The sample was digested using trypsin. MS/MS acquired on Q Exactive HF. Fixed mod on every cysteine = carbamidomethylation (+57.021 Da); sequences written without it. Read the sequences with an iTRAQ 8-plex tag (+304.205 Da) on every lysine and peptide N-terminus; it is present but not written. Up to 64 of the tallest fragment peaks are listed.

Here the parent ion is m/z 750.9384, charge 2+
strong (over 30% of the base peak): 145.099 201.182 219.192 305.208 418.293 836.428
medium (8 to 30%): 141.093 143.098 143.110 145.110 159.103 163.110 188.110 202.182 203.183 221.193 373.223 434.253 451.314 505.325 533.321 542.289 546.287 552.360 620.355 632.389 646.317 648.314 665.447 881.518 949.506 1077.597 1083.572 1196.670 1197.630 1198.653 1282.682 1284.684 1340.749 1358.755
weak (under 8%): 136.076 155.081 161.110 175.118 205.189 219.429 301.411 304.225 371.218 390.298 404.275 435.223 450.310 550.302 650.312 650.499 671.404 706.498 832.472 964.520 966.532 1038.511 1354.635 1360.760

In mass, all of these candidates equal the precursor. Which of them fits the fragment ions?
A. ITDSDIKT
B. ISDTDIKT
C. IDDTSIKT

B fits best. The b and y ion matches total 8 for A, 10 for B and 8 for C.

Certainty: 90%
Ions assigned: intact tag at 305.208, a1+ at 390.298, b1+ at 418.293, b2+ at 505.325, y7++ at 542.289, y2+ at 552.360, b3+ at 620.355, y3+ at 665.447, b5+ at 836.428, y5+ at 881.518, b6+ at 949.506, y7+ at 1083.572